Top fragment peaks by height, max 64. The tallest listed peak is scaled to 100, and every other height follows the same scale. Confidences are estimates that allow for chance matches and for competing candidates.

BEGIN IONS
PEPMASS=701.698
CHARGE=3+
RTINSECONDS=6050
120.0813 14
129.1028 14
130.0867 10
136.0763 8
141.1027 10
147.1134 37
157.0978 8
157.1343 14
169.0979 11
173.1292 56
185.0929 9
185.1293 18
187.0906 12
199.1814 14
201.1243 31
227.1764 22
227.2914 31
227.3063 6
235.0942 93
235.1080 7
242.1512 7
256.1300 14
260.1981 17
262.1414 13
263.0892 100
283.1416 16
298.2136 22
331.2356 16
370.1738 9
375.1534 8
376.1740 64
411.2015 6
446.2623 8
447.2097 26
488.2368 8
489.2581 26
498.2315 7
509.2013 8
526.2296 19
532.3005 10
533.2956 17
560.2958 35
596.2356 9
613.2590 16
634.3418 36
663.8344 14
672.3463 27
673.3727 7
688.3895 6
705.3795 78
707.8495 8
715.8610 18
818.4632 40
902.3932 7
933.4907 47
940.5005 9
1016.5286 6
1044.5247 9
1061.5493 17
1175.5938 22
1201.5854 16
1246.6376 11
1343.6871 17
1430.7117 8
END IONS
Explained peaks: 129.1028 y1-18, 130.0867 y1-17, 141.1027 internal-PA-28, 147.1134 y1, 157.0978 internal-SP-28, 157.1343 internal-LA-28, 169.0979 internal-PA, 173.1292 internal-IS-28, 185.0929 internal-SP, 185.1293 internal-LA, 199.1814 internal-II-28, 201.1243 internal-IS, 227.1764 internal-II, 235.0942 a2, 256.1300 internal-SPA, 260.1981 y2, 263.0892 b2, 283.1416 internal-PAN, 298.2136 internal-ILA, 331.2356 y3, 370.1738 internal-SPAN, 375.1534 internal-ATSD, 376.1740 b3, 411.2015 internal-PANQ, 446.2623 y4, 489.2581 b4, 526.2296 internal-PANQD, 532.3005 a5, 533.2956 y5, 560.2958 b5, 634.3418 y6, 663.8344 y13-17^2, 672.3463 y13^2, 705.3795 y7, 715.8610 y14^2, 818.4632 y8, 933.4907 y9, 1044.5247 y10-17, 1061.5493 y10, 1175.5938 y11, 1246.6376 y12, 1343.6871 y13, 1430.7117 y14
Suggested sequence: C(mmts)IILAISPANQDLATSDAIK (0.50) / C(mmts)IILAISPANQDIATSDAIK (0.50)
These differ only by I and L, which have the same mass.
Measured neutral mass: 2102.072 Da

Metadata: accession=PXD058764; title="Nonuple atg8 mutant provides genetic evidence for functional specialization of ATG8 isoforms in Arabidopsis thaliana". The sample comes from Arabidopsis thaliana. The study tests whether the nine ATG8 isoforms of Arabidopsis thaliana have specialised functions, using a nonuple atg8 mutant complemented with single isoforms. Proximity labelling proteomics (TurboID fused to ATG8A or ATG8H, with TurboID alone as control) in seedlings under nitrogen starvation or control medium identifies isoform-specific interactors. Protein cleavage by trypsin. Peptides were fragmented with HCD and the spectra were recorded on Orbitrap Exploris 480.